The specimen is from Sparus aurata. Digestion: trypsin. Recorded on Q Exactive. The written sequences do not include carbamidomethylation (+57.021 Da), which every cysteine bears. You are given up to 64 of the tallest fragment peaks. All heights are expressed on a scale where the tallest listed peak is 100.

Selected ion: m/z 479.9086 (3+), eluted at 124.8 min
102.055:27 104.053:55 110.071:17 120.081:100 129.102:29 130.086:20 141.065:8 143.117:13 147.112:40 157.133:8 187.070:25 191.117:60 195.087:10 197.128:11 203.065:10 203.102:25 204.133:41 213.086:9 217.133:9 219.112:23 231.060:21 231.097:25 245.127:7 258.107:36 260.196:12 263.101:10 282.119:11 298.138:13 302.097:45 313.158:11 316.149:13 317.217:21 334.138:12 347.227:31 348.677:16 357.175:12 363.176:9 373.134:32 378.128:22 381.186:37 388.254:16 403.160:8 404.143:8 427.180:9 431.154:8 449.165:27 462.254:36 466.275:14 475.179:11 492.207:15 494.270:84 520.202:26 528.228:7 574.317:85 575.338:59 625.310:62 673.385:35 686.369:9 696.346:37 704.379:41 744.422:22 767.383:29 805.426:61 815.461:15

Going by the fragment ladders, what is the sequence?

With a charge of 3+, the precursor at m/z 479.9086 amounts to 1436.704 Da as a neutral molecule.

y ions: C-terminus first, starting mass water plus a proton (19.018):
y1 147.112: +128.094 = K
y2 260.196: +113.084 = L/I
y3 347.227: +87.031 = S
y4 462.254: +115.027 = D
y5 575.338: +113.084 = L/I
y6 704.379: +129.041 = E
y7 805.426: +101.047 = T
MH+ minus the last y ion: 632.29 = residues left unassigned

Series: b; read from: N-terminus; start: a proton (1.007):
b2 219.112: +218.105 = a gap that fits A + F (order open)
b3 334.138: +115.026 = D
b4 449.165: +115.027 = D
b5 520.202: +71.037 = A

Across the two ladders, b 520.202 to the complement of y 805.426: 113.09 = L/I

From these steps alone: [218.105 Da]DDALTELDSLK. Any L could be I.

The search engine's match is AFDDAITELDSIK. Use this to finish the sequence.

AF weighs 218.106, for the gap of 218.105.
Peptide mass: 1436.703 Da (calculated).

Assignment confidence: 99%
Fragment assignments: [(147.112, "y(1) +K"), (260.196, "y(2) +I"), (347.227, "y(3) +S"), (462.254, "y(4) +D"), (575.338, "y(5) +L"), (704.379, "y(6) +E"), (805.426, "y(7) +T"), (219.112, "b(2) +AF"), (334.138, "b(3) +D"), (449.165, "b(4) +D"), (520.202, "b(5) +A"), (129.102, "y(1)-H2O"), (130.086, "y(1)-NH3"), (686.369, "y(6)-H2O"), (431.154, "b(4)-H2O"), (191.117, "a(2)"), (492.207, "a(5)"), (298.138, "internal LDS-H2O"), (302.097, "internal DDA"), (316.149, "internal LDS"), (378.128, "internal FDD"), (102.055, "imm E"), (120.081, "imm F")]
Further peaks fit a co-eluting peptide: HGSVIMAAVGEAIGK, charge 3, m/z 480.59; its peaks: b(2) 195.087, y(2) 204.133, b(3) 282.119, y(3) 317.217, b(4) 381.186, y(4) 388.254, b(5) 494.270, y(6) 574.317, b(6) 625.310, y(7) 673.385, b(7) 696.346, y(8) 744.422, b(8) 767.383, y(9) 815.461